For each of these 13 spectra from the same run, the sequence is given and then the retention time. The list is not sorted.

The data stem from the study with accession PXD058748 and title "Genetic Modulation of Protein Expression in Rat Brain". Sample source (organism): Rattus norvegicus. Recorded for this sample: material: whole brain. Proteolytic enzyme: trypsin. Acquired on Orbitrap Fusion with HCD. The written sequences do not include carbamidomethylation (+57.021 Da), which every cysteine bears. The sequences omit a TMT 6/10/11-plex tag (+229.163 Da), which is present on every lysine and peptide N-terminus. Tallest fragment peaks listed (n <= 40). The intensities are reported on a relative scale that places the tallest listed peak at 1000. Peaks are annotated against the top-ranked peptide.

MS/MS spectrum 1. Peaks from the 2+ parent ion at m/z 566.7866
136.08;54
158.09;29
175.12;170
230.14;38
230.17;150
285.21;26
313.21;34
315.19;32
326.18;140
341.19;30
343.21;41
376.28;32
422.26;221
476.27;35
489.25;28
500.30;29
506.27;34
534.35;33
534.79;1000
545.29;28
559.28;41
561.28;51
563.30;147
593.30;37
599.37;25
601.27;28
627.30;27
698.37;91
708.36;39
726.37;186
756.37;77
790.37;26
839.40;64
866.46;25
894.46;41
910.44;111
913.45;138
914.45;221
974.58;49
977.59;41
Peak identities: imm Y at 136.08; y1-NH3 at 158.09; y1 at 175.12; cleaved tag at 230.17; y3-NH3 at 326.18; y3 at 343.21; b2-CH4SO at 476.27; y4-NH3 at 489.25; y4 at 506.27; p-CH4SO++ at 534.79; b3-CH4SO at 563.30; y5 at 593.30; b3 at 627.30; b4-CH4SO at 726.37; y6 at 756.37; b4 at 790.37; b6-CH4SO at 894.46
Top hit: M(+15.99)YSYPAR
Estimated confidence: confident, 99%
Recorded at 16.1 min

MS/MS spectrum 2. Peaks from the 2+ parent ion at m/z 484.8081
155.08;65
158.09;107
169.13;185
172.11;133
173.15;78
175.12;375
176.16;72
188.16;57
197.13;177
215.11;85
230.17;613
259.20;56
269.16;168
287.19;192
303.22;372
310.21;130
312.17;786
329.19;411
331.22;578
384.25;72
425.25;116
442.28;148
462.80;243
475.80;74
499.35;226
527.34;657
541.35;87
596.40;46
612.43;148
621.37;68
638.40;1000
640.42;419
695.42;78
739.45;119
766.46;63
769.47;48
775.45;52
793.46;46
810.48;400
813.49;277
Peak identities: internal PG at 155.08; y1-NH3 at 158.09; internal PV-CO at 169.13; y1 at 175.12; internal PV at 197.13; y2-NH3 at 215.11; cleaved tag at 230.17; a1 at 303.22; internal PVL at 310.21; y3-NH3 at 312.17; y3 at 329.19; b1 at 331.22; y4-NH3 at 425.25; y4 at 442.28; p-H2O++ at 475.80; a3 at 499.35; b3 at 527.34; y5 at 541.35; a4 at 612.43; y6-NH3 at 621.37; y6 at 638.40; b4 at 640.42
Top hit: TPVLPGR
Estimated confidence: confident, 99%
Recorded at 19.6 min

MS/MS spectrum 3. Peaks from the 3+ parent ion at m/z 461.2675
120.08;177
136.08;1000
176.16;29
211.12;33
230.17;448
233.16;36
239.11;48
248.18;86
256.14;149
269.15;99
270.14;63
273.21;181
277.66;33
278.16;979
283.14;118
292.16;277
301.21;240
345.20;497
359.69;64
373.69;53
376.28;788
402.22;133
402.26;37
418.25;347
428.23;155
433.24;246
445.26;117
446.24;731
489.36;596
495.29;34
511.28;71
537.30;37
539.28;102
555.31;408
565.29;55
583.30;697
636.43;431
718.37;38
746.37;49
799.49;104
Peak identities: imm F at 120.08; imm Y at 136.08; internal TH-CO at 211.12; cleaved tag at 230.17; internal TH at 239.11; b3++ at 292.16; b1 at 345.20; b4++ at 373.69; y1 at 376.28; a2 at 418.25; b2-H2O at 428.23; b2 at 446.24; y2 at 489.36; a3 at 555.31; b3-H2O at 565.29; b3 at 583.30; y3 at 636.43; a4 at 718.37; b4 at 746.37; y4 at 799.49
Top hit: DTHYFIK
Estimated confidence: confident, 99%
Recorded at 25.5 min

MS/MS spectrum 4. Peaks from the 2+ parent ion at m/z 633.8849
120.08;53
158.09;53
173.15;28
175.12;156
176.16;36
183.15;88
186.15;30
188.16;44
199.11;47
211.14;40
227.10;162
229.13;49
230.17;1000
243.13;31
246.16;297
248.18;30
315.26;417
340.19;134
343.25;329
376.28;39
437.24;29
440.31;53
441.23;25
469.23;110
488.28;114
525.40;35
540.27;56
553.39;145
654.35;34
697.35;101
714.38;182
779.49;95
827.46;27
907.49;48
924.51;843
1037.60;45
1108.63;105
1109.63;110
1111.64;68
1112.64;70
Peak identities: y1-NH3 at 158.09; y1 at 175.12; internal PI-CO at 183.15; internal PE-CO at 199.11; internal PI at 211.14; internal PE at 227.10; y2-NH3 at 229.13; cleaved tag at 230.17; internal EL at 243.13; y2 at 246.16; a1 at 315.26; internal IPE at 340.19; b1 at 343.25; internal PIPE at 437.24; b2 at 440.31; internal PELE at 469.23; y4 at 488.28; a3 at 525.40; internal PELEA at 540.27; b3 at 553.39; y6-NH3 at 697.35; y6 at 714.38; b5 at 779.49; y7 at 827.46; y8-NH3 at 907.49; y8 at 924.51
Top hit: IPIPELEAR
Estimated confidence: confident, 99%
Recorded at 42.3 min

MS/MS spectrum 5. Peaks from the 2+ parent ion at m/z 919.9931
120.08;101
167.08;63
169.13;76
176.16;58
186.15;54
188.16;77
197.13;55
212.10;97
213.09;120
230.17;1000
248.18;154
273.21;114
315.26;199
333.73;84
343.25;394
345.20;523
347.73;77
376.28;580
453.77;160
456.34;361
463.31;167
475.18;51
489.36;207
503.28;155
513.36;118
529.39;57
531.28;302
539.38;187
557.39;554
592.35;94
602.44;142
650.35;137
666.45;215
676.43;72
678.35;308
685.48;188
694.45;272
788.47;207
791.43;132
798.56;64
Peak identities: imm F at 120.08; cleaved tag at 230.17; b1 at 345.20; y1 at 376.28; y2 at 463.31; a2 at 503.28; b2 at 531.28; y3 at 592.35; a3 at 650.35; b3 at 678.35; y5 at 788.47; b4 at 791.43
Top hit: DWFIEMPVESK
Estimated confidence: confident, 99%
Recorded at 54.7 min

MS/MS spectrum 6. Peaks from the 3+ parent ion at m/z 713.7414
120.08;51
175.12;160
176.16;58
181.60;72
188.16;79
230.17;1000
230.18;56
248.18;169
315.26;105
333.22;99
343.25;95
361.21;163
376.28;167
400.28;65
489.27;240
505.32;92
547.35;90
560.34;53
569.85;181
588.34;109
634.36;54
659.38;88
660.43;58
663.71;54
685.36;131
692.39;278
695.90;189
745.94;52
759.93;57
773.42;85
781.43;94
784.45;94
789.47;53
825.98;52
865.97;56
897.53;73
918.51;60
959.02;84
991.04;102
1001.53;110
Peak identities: imm F at 120.08; cleaved tag at 230.17; a1 at 333.22; b1 at 361.21; y1 at 376.28; b2 at 489.27; y2 at 505.32; a3 at 560.34; y5++ at 569.85; b3 at 588.34; y3 at 634.36; b4 at 659.38; b5 at 773.42; y4 at 781.43; y10++ at 825.98; b7 at 1001.53
Top hit: MQVANIDKFEEK
Estimated confidence: confident, 99%
Apparently also in the isolation window: LGFLEEKDQM(+15.99)EAVR (3+), giving y1 at 175.12; b2 at 400.28; b3 at 547.35; b4 at 660.43; b5 at 789.47; b6 at 918.51
Recorded at 37.4 min

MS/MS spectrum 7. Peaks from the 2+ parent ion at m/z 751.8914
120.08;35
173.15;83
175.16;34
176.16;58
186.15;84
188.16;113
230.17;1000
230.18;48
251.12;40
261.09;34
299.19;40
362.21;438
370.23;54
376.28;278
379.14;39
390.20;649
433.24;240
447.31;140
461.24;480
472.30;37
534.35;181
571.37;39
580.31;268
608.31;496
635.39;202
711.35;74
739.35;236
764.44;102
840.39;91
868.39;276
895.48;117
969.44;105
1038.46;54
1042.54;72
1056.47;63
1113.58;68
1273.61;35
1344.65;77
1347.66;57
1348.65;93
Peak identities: imm F at 120.08; cleaved tag at 230.17; internal ME at 261.09; a1 at 362.21; y1 at 376.28; b1 at 390.20; a2 at 433.24; y2 at 447.31; b2 at 461.24; y3 at 534.35; a3 at 580.31; b3 at 608.31; y4 at 635.39; a4 at 711.35; b4 at 739.35; y5 at 764.44; a5 at 840.39; b5 at 868.39; y6 at 895.48; b6 at 969.44; b7-H2O at 1038.46; y7 at 1042.54; b7 at 1056.47; y8 at 1113.58
Top hit: CAFMETSAK
Estimated confidence: confident, 99%
Recorded at 27.3 min

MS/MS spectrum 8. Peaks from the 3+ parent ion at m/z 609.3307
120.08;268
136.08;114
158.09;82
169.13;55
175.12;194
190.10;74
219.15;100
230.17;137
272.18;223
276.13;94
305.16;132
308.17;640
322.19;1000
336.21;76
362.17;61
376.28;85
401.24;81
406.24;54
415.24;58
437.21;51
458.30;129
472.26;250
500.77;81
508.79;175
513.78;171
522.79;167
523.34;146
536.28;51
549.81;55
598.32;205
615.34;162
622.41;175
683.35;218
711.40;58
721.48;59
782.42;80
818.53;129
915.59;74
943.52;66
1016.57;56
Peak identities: imm F at 120.08; y1-NH3 at 158.09; y1 at 175.12; cleaved tag at 230.17; y2-NH3 at 305.16; b4++ at 308.17; y2 at 322.19; internal FVD at 362.17; b6-H2O++ at 406.24; b6++ at 415.24; y3 at 437.21; b7++ at 472.26; b8-H2O++ at 513.78; b8++ at 522.79; y4 at 536.28; b4-NH3 at 598.32; b4 at 615.34; y5 at 683.35; b5-NH3 at 711.40; y6 at 782.42; b7 at 943.52
Top hit: RGGDLTNTVFVDFR
Estimated confidence: confident, 99%
Recorded at 39.7 min

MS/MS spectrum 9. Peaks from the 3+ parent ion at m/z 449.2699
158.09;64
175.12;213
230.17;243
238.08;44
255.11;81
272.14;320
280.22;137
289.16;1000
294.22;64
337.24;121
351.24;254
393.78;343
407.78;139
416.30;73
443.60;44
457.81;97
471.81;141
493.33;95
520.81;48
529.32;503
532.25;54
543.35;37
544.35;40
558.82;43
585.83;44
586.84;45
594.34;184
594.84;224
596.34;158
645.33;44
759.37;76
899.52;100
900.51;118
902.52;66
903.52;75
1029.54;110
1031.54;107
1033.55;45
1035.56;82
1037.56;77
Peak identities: y1-NH3 at 158.09; y1 at 175.12; cleaved tag at 230.17; y2-NH3 at 272.14; y2 at 289.16; b1++ at 294.22; b2++ at 351.24; b3++ at 407.78; p-NH3+++ at 443.60; b4++ at 471.81; b5-NH3++ at 520.81; b5++ at 529.32; y4 at 532.25; y5 at 645.33; y6 at 759.37
Top hit: KNIQDNR
Estimated confidence: confident, 99%
Recorded at 10.8 min

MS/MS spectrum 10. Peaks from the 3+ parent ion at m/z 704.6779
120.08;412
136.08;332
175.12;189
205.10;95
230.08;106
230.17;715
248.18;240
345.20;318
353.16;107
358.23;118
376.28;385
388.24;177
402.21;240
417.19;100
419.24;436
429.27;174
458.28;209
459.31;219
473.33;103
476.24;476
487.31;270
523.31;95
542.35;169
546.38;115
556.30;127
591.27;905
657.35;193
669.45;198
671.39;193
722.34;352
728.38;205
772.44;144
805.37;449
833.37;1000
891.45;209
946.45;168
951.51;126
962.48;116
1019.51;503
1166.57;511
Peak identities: imm F at 120.08; imm Y at 136.08; y1 at 175.12; internal FG at 205.10; internal DN at 230.08; cleaved tag at 230.17; b1 at 345.20; y3-NH3 at 402.21; y3 at 419.24; b2 at 476.24; y4 at 556.30; b3 at 591.27; y5 at 657.35; y6 at 728.38; a5 at 805.37; b5 at 833.37; y7 at 891.45; b6 at 946.45; y8 at 962.48; y9 at 1019.51; y10 at 1166.57
Top hit: DMDNQIFGAYATHPFR
Estimated confidence: confident, 99%
Recorded at 42.2 min

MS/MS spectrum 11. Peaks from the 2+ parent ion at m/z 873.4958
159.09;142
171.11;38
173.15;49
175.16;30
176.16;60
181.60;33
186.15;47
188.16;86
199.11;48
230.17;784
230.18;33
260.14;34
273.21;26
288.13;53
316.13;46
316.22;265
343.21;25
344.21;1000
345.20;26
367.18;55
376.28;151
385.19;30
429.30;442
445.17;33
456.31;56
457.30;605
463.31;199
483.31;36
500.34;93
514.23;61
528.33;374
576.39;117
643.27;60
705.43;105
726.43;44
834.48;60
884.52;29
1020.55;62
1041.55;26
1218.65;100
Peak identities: imm W at 159.09; internal PT-CO at 171.11; internal PT at 199.11; cleaved tag at 230.17; internal TW-CO at 260.14; internal TW at 288.13; internal WE at 316.13; a1 at 316.22; b1 at 344.21; internal PTW-H2O at 367.18; y1 at 376.28; internal PTW at 385.19; a2 at 429.30; internal WEE at 445.17; b2 at 457.30; y2 at 463.31; a3 at 500.34; internal PTWE at 514.23; b3 at 528.33; y3 at 576.39; internal PTWEE at 643.27; y4 at 705.43; b5 at 726.43; y5 at 834.48; y6 at 1020.55; b7 at 1041.55; y8 at 1218.65
Top hit: NLAPTWEELSK
Estimated confidence: confident, 99%
Recorded at 43.1 min

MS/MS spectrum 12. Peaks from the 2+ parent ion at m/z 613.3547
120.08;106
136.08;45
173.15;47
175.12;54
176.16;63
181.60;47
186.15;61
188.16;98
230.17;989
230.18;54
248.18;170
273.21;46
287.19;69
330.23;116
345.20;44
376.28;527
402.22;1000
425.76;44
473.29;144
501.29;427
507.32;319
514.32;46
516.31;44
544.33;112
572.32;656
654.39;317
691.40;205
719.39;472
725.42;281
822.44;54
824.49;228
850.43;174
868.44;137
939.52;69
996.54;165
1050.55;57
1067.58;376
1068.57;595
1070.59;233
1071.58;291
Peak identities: imm F at 120.08; cleaved tag at 230.17; b1 at 287.19; y1 at 376.28; b2 at 402.22; a3 at 473.29; b3 at 501.29; y2 at 507.32; a4 at 544.33; b4 at 572.32; y3 at 654.39; a5 at 691.40; b5 at 719.39; y4 at 725.42; a6 at 822.44; y5 at 824.49; b6 at 850.43; y6 at 939.52
Top hit: GDVAFMK
Estimated confidence: confident, 99%
Recorded at 31.0 min

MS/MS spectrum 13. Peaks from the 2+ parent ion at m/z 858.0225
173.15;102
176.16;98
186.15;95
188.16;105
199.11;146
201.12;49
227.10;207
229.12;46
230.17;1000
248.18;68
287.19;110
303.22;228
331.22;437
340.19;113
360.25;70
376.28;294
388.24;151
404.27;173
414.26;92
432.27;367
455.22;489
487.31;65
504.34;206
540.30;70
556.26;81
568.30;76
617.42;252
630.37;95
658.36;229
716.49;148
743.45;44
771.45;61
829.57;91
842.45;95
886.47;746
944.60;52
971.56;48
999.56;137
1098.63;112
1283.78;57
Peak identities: internal TP at 199.11; internal LD-CO at 201.12; internal PE at 227.10; internal LD at 229.12; cleaved tag at 230.17; a1 at 303.22; b1 at 331.22; internal PEL at 340.19; y1 at 376.28; a2 at 404.27; b2-H2O at 414.26; b2 at 432.27; internal PELD at 455.22; y2-NH3 at 487.31; y2 at 504.34; internal PELDI at 568.30; y3 at 617.42; a4 at 630.37; b4 at 658.36; y4 at 716.49; a5 at 743.45; b5 at 771.45; y5 at 829.57; b6 at 886.47; y6 at 944.60; a7 at 971.56; b7 at 999.56; b8 at 1098.63; y9 at 1283.78
Top hit: TTPELDIVLQK
Estimated confidence: confident, 99%
Recorded at 45.6 min